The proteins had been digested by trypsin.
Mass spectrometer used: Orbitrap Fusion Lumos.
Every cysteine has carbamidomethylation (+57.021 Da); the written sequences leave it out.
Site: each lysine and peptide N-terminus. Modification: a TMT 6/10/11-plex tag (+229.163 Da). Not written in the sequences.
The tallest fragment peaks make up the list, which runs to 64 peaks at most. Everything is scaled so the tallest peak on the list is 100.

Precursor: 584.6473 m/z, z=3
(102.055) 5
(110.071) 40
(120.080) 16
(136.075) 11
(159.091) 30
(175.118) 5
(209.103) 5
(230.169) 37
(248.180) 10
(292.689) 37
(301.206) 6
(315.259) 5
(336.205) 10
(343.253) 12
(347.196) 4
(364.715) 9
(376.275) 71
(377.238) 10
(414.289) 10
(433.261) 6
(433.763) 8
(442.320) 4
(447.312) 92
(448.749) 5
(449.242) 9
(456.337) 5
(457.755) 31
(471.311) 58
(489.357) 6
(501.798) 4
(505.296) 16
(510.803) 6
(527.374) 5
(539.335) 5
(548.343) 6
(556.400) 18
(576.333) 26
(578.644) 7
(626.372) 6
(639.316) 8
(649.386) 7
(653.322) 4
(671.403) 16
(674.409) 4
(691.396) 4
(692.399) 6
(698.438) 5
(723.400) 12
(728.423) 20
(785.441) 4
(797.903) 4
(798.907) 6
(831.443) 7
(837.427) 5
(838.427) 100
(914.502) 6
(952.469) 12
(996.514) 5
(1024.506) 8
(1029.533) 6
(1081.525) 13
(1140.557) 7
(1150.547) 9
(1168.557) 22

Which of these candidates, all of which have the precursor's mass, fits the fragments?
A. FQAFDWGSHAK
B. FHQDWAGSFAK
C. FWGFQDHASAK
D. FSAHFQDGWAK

A: FQAFDWGSHAK.

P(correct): 99%
Fragment ions: imm H at 110.071 | imm F at 120.080 | imm W at 159.091 | int. HA at 209.103 | intact tag at 230.169 | y3++ at 292.689 | y4++ at 336.205 | y5++ at 364.715 | y1 at 376.275 | b1 at 377.238 | y2 at 447.312 | y6-H2O++ at 448.749 | y6-NH3++ at 449.242 | y6++ at 457.755 | b2 at 505.296 | a3 at 548.343 | b3 at 576.333 | precursor-H2O+++ at 578.644 | y4 at 671.403 | b4 at 723.400 | y5 at 728.423 | b5 at 838.427 | y6 at 914.502 | a6 at 996.514 | b6 at 1024.506 | y7 at 1029.533 | b7 at 1081.525 | a8 at 1140.557 | b8-H2O at 1150.547 | b8 at 1168.557